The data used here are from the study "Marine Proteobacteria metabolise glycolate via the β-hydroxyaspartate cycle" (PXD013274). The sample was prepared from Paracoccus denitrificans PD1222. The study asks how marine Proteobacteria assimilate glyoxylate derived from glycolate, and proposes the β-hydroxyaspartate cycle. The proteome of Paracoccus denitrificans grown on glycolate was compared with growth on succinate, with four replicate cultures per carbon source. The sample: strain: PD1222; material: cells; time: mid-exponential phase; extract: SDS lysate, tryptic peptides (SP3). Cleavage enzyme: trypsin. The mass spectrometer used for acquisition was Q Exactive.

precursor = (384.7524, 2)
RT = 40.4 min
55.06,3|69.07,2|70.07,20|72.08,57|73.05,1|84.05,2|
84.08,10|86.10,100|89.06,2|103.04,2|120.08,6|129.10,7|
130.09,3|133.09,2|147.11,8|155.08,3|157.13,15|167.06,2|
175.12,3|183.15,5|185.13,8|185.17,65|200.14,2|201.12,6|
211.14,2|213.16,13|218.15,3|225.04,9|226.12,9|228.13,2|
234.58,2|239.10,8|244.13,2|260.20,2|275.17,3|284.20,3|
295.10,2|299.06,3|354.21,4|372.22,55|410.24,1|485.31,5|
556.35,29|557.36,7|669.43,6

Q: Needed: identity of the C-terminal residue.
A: The residue is lysine (K).

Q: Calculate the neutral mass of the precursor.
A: With 1.00728 as the proton mass, (m/z − 1.00728) × 2 = 767.490 Da.

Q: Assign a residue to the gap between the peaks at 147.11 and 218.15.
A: The match is alanine (A): gap 71.04, residue mass 71.04.

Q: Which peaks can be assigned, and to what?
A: y1 +K (147.11), y2 +A (218.15), y3 +G (275.17), y4 +P (372.22), y5 +L (485.31), y6 +A (556.35), y7 +I (669.43), b2 +VI (213.16), b3 +A (284.20), y1-H2O (129.10), y1-NH3 (130.09), y2-H2O (200.14), y2-NH3 (201.12), y4-H2O (354.21), a2 (185.17), int(PG) (155.08), int(IA-CO) (157.13), int(LP-CO) (183.15), int(IA) (185.13), int(LP) (211.14), int(PGA) (226.12), imm(P) (70.07), imm(V) (72.08), imm(K-NH3) (84.08), imm(L/I) (86.10)

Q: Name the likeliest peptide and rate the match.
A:
1. VIALPGAK (almost certain)

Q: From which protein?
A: ATP-binding protein (Pden_2566, A1B559), residues 340 to 347.

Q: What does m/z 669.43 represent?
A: The signal at m/z 669.43 is annotated y7: the last 7 residues (IALPGAK), charge 1+.

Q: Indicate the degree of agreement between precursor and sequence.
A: m/z (calc) = 384.7525; error = -0.4 ppm.